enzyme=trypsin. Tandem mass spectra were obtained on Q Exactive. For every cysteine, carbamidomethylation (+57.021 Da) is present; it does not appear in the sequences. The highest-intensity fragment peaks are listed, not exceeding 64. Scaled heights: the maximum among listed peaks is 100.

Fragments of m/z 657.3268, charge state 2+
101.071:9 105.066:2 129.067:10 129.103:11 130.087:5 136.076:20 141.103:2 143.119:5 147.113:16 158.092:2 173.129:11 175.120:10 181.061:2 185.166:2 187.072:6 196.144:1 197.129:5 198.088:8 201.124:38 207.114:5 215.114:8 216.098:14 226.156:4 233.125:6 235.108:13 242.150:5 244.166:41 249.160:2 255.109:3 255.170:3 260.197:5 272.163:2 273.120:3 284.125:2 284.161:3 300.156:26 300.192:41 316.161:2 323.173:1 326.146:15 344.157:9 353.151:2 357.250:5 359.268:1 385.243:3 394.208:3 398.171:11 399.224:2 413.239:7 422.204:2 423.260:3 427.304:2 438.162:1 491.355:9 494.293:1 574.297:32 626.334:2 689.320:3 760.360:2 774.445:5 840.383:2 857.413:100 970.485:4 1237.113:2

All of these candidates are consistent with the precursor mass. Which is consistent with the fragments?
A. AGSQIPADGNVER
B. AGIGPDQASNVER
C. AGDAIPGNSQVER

Which one? A, AGSQIPADGNVER. Matched b and y ions stand at 8 for A, 3 for B and 2 for C.

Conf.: 0.99
Peak labels: a2 101.071 | b2 129.067 | y1-NH3 158.092 | y1 175.120 | b3-H2O 198.088 | b3 216.098 | int. GSQ-H2O 255.109 | int. GSQ 273.120 | int. PAD 284.125 | a4 316.161 | b4-H2O 326.146 | b4 344.157 | y5 574.297 | y6 689.320 | y7 760.360 | y8-NH3 840.383 | y8 857.413